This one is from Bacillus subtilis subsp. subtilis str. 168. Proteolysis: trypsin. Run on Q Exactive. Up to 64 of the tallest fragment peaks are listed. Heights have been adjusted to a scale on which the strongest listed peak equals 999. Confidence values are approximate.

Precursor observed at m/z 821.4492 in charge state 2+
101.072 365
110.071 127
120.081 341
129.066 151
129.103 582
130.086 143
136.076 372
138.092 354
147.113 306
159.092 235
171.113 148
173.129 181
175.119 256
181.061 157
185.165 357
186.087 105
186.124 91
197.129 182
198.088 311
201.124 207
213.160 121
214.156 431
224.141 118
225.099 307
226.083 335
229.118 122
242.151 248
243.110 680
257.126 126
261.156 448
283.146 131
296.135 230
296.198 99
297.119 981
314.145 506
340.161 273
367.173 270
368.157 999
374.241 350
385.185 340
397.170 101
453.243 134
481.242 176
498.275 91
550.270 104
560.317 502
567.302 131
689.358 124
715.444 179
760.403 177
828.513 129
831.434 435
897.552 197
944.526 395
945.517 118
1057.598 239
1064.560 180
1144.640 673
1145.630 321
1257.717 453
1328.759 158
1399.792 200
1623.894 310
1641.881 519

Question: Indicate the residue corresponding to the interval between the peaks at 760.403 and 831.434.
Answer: The step is 71.031; alanine (A) has residue mass 71.037 and matches it.

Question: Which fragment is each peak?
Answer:
y1 +K	147.113
y2 +N	261.156
y3 +L	374.241
y4 +W	560.317
y5 +E	689.358
y6 +A	760.403
y7 +A	831.434
y8 +L	944.526
y9 +I	1057.598
y10 +S	1144.640
y11 +L	1257.717
y12 +A	1328.759
y13 +A	1399.792
b2 +QN	243.110
b3 +A	314.145
b4 +A	385.185
b5 +L	498.275
y1-H2O	129.103
y1-NH3	130.086
b2-H2O	225.099
b2-NH3	226.083
b3-H2O	296.135
b3-NH3	297.119
b4-H2O	367.173
b4-NH3	368.157
b5-NH3	481.242
b11-H2O	1064.560
a1	101.072
internal LS-CO	173.129
internal NA	186.087
internal LS	201.124
internal NAA	257.126
imm W	159.092

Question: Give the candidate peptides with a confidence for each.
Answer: QNAALSILAAEWLNK
Est. probability: 0.99
Also possible: n/a